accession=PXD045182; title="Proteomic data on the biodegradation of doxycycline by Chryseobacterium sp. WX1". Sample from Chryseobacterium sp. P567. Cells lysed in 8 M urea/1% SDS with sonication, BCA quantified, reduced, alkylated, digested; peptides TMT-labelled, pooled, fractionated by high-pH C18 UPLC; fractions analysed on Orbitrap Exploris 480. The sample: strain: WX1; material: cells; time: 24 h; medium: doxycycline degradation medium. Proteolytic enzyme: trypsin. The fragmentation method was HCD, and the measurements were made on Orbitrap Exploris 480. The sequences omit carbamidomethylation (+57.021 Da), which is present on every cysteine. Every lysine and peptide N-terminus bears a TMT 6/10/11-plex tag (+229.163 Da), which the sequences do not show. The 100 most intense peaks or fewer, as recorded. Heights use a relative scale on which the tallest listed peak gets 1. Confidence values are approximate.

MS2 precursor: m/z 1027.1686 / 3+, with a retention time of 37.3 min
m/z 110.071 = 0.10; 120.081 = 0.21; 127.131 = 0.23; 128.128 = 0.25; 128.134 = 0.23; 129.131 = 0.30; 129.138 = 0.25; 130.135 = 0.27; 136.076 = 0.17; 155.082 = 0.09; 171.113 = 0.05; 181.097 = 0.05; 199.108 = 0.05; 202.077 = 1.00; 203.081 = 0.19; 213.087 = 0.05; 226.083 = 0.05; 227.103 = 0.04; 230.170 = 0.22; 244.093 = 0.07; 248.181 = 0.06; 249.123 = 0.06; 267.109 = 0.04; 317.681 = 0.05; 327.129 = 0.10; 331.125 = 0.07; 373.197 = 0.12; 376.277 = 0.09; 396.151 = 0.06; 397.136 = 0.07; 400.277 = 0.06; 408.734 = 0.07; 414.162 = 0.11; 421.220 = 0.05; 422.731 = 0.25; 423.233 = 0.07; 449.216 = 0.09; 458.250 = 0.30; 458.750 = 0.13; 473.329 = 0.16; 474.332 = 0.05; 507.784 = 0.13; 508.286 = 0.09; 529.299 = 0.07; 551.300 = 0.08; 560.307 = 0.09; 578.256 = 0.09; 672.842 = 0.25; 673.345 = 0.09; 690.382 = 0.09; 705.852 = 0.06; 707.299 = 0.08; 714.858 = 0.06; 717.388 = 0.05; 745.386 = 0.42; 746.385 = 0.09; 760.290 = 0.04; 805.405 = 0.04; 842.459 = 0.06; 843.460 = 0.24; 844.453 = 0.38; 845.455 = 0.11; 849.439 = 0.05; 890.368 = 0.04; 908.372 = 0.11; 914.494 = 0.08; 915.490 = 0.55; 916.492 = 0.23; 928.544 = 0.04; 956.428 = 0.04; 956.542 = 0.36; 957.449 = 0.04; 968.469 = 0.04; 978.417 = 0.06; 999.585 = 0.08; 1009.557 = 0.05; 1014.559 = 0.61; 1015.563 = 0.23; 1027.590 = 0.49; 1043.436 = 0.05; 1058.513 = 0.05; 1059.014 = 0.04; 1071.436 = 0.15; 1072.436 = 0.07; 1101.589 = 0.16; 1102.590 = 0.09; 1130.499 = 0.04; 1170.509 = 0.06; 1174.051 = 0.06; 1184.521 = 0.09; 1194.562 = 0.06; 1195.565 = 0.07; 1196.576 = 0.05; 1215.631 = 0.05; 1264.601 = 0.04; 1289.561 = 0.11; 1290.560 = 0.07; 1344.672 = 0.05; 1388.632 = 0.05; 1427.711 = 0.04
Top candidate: GICGQVAVSNETFVVPDVHEESNYLS, probability 99%
PTMs: only the fixed ones
Calculated monoisotopic mass: 3078.4807 Da
Explained intensity: 47%
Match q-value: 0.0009
Observed mass: 3078.484 Da
Termini: one end was not made by the enzyme
Interpreted peaks: 110.071 = immonium H, 120.081 = immonium F, 127.131 = reporter ion, 128.128 = reporter ion, 128.134 = reporter ion, 129.131 = reporter ion, 129.138 = reporter ion, 130.135 = reporter ion, 136.076 = immonium Y, 230.170 = cleaved tag, 331.125 = internal-SNE, 396.151 = internal-HEE, 400.277 = b2, 449.216 = internal-PDVH, 560.307 = b3, 578.256 = internal-PDVHE, 707.299 = internal-PDVHEE, 717.388 = a5, 745.386 = b5, 746.385 = b5 13C, 844.453 = b6, 845.455 = b6 13C, 915.490 = b7, 916.492 = b7 13C, 978.417 = y8, 1014.559 = b8, 1015.563 = b8 13C, 1101.589 = b9, 1102.590 = b9 13C, 1215.631 = b10, 1289.561 = y11, 1290.560 = y11 13C, 1344.672 = b11, 1388.632 = y12, 1427.711 = b12-H2O